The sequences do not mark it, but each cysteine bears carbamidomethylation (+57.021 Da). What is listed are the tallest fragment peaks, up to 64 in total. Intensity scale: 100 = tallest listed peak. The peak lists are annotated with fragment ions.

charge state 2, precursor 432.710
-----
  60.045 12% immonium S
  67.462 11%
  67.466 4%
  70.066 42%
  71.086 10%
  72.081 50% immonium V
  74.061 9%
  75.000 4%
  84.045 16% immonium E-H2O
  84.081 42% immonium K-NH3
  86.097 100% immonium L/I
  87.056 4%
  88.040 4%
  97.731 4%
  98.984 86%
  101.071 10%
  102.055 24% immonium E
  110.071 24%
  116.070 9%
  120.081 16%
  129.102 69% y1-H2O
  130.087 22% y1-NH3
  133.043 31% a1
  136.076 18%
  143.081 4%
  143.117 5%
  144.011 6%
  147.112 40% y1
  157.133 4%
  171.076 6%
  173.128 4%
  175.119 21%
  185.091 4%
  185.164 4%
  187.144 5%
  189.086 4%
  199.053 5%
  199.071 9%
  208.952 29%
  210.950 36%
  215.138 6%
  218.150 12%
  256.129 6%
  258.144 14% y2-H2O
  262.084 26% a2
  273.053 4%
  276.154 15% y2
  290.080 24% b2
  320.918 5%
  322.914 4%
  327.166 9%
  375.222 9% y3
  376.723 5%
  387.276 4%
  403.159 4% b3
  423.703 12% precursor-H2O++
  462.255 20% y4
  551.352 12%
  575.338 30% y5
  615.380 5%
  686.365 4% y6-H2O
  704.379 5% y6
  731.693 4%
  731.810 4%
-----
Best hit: CELSVEK (0.99)
Molecular formula: C35H61N9O14S; Monoisotopic mass: 863.4059 Da; Matched intensity: 54%; Bonds covered: 6 of 6; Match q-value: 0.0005; Observed mass: 863.405 Da

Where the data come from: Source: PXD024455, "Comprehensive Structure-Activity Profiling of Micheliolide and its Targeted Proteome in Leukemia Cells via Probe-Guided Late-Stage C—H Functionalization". The sample originates from Homo sapiens. The sample: strain: M9-ENL1; material: cell lysate; extract: neutravidin pull-down with biotinylated micheliolide probe. Enzymatic digestion was performed using trypsin. How were the spectra acquired? On Q Exactive Plus, using HCD.